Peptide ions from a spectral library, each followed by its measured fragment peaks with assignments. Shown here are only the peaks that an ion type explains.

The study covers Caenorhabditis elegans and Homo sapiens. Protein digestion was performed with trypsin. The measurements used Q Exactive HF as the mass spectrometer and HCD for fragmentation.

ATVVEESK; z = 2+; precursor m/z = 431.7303
```
72.081 (rel. 100) (V immonium)
173.129 (rel. 70) (int TV-CO)
147.113 (rel. 69) (y1+)
129.102 (rel. 42) (y1-H2O+)
145.097 (rel. 39) (a2+)
234.145 (rel. 35) (y2+)
173.093 (rel. 33) (b2+)
591.300 (rel. 32) (y5+)
201.123 (rel. 29) (int TV)
130.087 (rel. 24) (y1-NH3+)
84.081 (rel. 19) (K-NH3 immonium)
492.231 (rel. 18) (y4+)
690.369 (rel. 17) (y6+)
74.061 (rel. 14) (T immonium)
345.178 (rel. 14) (y3-H2O+)
171.149 (rel. 13) (int VV-CO)
363.186 (rel. 13) (y3+)
155.082 (rel. 12) (b2-H2O+)
254.151 (rel. 11) (b3-H2O+)
199.144 (rel. 11) (int VV)
474.220 (rel. 11) (y4-H2O+)
84.045 (rel. 9) (E-H2O immonium)
229.117 (rel. 9) (int VE)
102.056 (rel. 8) (E immonium)
183.113 (rel. 8) (int TV-H2O)
```
ID confidence: firm

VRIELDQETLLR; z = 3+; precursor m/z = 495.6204
```
120.081 (rel. 100) (b2-NH3++)
175.119 (rel. 93) (y1+)
498.304 (rel. 86) (b4+)
502.336 (rel. 82) (y4+)
726.415 (rel. 65) (b6+)
631.378 (rel. 51) (y5+)
288.203 (rel. 48) (y2+)
401.287 (rel. 38) (y3+)
215.139 (rel. 36) (int TL)
611.388 (rel. 34) (b5+)
239.151 (rel. 29) (b2-NH3+)
742.416 (rel. 26) (y6-NH3+)
197.129 (rel. 25) (int TL-H2O)
271.178 (rel. 25) (y2-NH3+)
201.123 (rel. 23) (int LD-CO)
256.177 (rel. 20) (b2+)
371.219 (rel. 16) (y6-H2O++)
229.119 (rel. 16) (int LD)
854.476 (rel. 15) (b7+)
```
ID confidence: firm

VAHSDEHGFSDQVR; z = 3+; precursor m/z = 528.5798
```
110.072 (rel. 100) (H immonium)
808.396 (rel. 43) (y7+)
175.119 (rel. 32) (y1+)
604.307 (rel. 25) (y5+)
209.104 (rel. 20) (int AH)
402.246 (rel. 20) (y3+)
638.782 (rel. 19) (y11++)
143.118 (rel. 18) (a2+)
471.876 (rel. 15) (y12+++)
469.168 (rel. 14) (int HSDE)
751.376 (rel. 14) (y6+)
473.230 (rel. 11) (y8++)
120.081 (rel. 9) (F immonium)
171.113 (rel. 9) (b2+)
340.125 (rel. 8) (int HSD)
181.109 (rel. 8) (int AH-CO)
158.092 (rel. 7) (y1-NH3+)
225.099 (rel. 7) (int HS)
```
ID confidence: firm

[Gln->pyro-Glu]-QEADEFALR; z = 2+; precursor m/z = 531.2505
```
86.097 (rel. 100) (L/I immonium)
120.081 (rel. 32) (F immonium)
175.119 (rel. 21) (y1+)
506.310 (rel. 13) (y4+)
359.239 (rel. 11) (y3+)
84.045 (rel. 11) (a1+)
102.056 (rel. 8) (E immonium)
288.204 (rel. 8) (y2+)
241.081 (rel. 8) (b2+)
635.352 (rel. 7) (y5+)
```
ID confidence: firm